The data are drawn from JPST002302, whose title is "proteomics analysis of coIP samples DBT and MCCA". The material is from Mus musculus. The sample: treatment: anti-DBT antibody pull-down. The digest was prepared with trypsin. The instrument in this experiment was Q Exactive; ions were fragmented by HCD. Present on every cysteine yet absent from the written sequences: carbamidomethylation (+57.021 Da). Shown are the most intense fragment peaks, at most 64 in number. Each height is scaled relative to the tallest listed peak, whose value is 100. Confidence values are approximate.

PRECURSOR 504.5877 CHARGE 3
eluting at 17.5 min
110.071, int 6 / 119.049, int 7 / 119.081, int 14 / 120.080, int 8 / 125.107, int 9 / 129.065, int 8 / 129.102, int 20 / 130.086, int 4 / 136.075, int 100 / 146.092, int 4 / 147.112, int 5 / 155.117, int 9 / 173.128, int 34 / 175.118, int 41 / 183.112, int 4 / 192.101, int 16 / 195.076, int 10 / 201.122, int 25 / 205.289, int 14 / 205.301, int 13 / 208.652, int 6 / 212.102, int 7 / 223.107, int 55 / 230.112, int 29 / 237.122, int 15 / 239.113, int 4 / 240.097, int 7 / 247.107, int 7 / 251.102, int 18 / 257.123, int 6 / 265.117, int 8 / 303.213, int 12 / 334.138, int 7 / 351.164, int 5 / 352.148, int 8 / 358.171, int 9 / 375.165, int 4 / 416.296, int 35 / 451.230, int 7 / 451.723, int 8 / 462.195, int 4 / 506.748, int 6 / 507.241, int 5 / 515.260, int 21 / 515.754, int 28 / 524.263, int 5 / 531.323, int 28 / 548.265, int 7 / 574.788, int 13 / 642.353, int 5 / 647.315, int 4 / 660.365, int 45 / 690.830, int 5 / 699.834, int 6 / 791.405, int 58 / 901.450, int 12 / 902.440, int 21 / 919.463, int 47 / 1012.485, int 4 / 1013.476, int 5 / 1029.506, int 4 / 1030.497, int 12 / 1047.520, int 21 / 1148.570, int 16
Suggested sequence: LSYTQQMEDLKR - confident, 99%
Formula: C64H106N18O22S; Mass error: -2.4 ppm; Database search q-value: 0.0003; Source protein: Myosin-6 (Myh6, Q02566); Protein positions: 1308-1319; Organism: Mus musculus
Identified fragments: 136.08 (immonium Y), 791.41 (y6), 223.11 (int SY-CO), 919.46 (y7), 660.37 (y5), 175.12 (y1), 416.30 (y3), 173.13 (a2), 230.11 (int TQ), 515.75 (y8-NH3^2+), 531.32 (y4), 201.12 (b2), 902.44 (y7-NH3), 515.26 (y8-H2O^2+), 1047.52 (y8), 251.10 (int SY), 1148.57 (y9), 237.12 (int YT-CO), 574.79 (y9^2+), 1030.50 (y8-NH3), 901.45 (y7-H2O), 303.21 (y2), 358.17 (int TQQ), 265.12 (int YT), 451.72 (y7-NH3^2+), 352.15 (int SYT), 334.14 (int SYT-H2O), 212.10 (int TQ-H2O), 247.11 (int YT-H2O), 451.23 (y7-H2O^2+), 257.12 (int QQ), 208.65 (y3^2+), 699.83 (y11^2+), 642.35 (y5-H2O), 524.26 (y8^2+), 690.83 (y11-H2O^2+), 647.32 (y10-H2O^2+), 183.11 (b2-H2O), 1029.51 (y8-H2O)